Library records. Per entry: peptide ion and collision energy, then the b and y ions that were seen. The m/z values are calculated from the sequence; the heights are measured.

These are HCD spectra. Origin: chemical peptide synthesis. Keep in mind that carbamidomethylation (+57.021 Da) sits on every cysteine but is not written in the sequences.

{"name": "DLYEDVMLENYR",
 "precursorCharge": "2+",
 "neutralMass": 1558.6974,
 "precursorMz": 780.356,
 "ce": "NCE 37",
 "masses": [175.119, 229.118, 452.225, 581.268, 694.352, 825.392, 924.461, 1039.488, 1168.530],
 "heights": [100, 60, 20, 28, 46, 75, 34, 56, 37],
 "annotation": ["y1", "b2", "y3", "y4", "y5", "y6", "y7", "y8", "y9"]}

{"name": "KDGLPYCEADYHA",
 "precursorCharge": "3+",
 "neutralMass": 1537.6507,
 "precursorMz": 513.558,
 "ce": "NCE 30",
 "masses": [227.114, 244.129, 256.147, 288.624, 337.679, 390.177, 414.235, 417.694, 433.161, 482.216, 511.287, 563.219, 576.241, 674.351, 705.284, 834.381, 865.315, 963.424, 1028.378],
 "heights": [74, 21, 7, 4, 3, 40, 84, 4, 25, 2, 100, 12, 68, 75, 66, 13, 45, 5, 6],
 "annotation": ["y2", "b2", "b5 2+", "y5 2+", "b6 2+", "y3", "b4", "b7 2+", "y7 2+", "b8 2+", "b5", "y9 2+", "y5", "b6", "y6", "b7", "y7", "b8", "y8"]}

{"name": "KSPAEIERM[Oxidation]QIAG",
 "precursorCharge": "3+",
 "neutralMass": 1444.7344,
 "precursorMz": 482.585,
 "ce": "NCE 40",
 "masses": [147.076, 157.097, 216.134, 257.137, 313.187, 384.224, 456.251, 513.267, 529.769, 593.798, 626.351, 650.340, 691.356, 820.398, 911.495],
 "heights": [100, 10, 45, 6, 16, 37, 24, 82, 37, 46, 10, 4, 3, 3, 5],
 "annotation": ["y2", "b3 2+", "b2", "b5 2+", "b3", "b4", "b8 2+", "b5", "b9 2+", "b10 2+", "b6", "b11 2+", "y6", "y7", "b8"]}

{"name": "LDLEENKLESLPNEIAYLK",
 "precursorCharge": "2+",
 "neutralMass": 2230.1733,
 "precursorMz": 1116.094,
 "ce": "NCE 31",
 "masses": [147.113, 229.118, 260.197, 342.202, 423.260, 471.245, 494.297, 600.288, 607.381, 714.330, 736.424, 812.907, 816.454, 842.425, 850.467, 869.449, 880.975, 904.967, 945.496, 947.520, 955.509, 986.499, 1002.038, 1060.604, 1084.552, 1147.636, 1171.584, 1276.678, 1284.668, 1389.762, 1517.857, 1624.807, 1631.900, 1737.891, 1808.928],
 "heights": [19, 14, 33, 13, 42, 16, 55, 14, 20, 13, 6, 15, 6, 14, 3, 5, 7, 5, 5, 100, 34, 3, 18, 18, 30, 37, 11, 42, 39, 42, 9, 4, 10, 3, 2],
 "annotation": ["y1", "b2", "y2", "b3", "y3", "b4", "y4", "b5", "y5", "b6", "y6", "b14 2+", "y14 2+", "b7", "y7", "b15 2+", "y15 2+", "b16 2+", "y16 2+", "y8", "b8", "b17 2+", "y17 2+", "y9", "b9", "y10", "b10", "y11", "b11", "y12", "y13", "b14", "y14", "b15", "b16"]}

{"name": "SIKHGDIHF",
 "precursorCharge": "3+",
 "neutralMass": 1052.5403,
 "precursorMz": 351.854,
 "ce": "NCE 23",
 "masses": [166.086, 201.123, 233.642, 262.153, 266.132, 294.642, 303.145, 319.666, 329.218, 363.172, 376.208, 416.229, 427.219, 444.738, 466.277, 483.761, 523.299, 531.256, 588.278, 638.326, 725.337, 751.410],
 "heights": [51, 12, 27, 2, 1, 2, 11, 12, 1, 43, 2, 15, 100, 69, 1, 22, 1, 3, 18, 3, 13, 3],
 "annotation": ["y1", "b2", "b4 2+", "b5 2+", "y4 2+", "y5 2+", "y2", "b6 2+", "b3", "y6 2+", "b7 2+", "y3", "y7 2+", "b8 2+", "b4", "y8 2+", "b5", "y4", "y5", "b6", "y6", "b7"]}

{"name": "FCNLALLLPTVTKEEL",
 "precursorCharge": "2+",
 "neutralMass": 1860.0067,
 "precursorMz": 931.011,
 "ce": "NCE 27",
 "masses": [132.102, 308.106, 390.187, 422.149, 518.282, 535.233, 606.270, 619.330, 718.398, 719.354, 800.942, 819.446, 832.439, 865.463, 916.499, 945.523, 1029.583, 1142.667, 1242.692, 1255.751, 1326.788, 1439.872, 1553.915],
 "heights": [1, 19, 1, 17, 10, 15, 15, 16, 4, 17, 2, 3, 25, 4, 100, 18, 39, 30, 1, 23, 20, 3, 5],
 "annotation": ["y1", "b2", "y3", "b3", "y4", "b4", "b5", "y5", "y6", "b6", "b14 2+", "y7", "b7", "b15 2+", "y8", "b8", "y9", "y10", "b11", "y11", "y12", "y13", "y14"]}

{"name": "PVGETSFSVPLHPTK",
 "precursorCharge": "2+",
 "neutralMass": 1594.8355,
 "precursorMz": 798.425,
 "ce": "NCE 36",
 "masses": [147.113, 197.128, 248.160, 254.150, 345.213, 383.193, 482.272, 484.240, 571.272, 692.409, 791.477, 805.373, 878.509, 904.441, 1025.578, 1112.610, 1213.658, 1251.637, 1399.722],
 "heights": [26, 57, 26, 34, 92, 38, 21, 8, 3, 100, 11, 2, 19, 4, 13, 16, 15, 2, 19],
 "annotation": ["y1", "b2", "y2", "b3", "y3", "b4", "y4", "b5", "b6", "y6", "y7", "b8", "y8", "b9", "y9", "y10", "y11", "b12", "y13"]}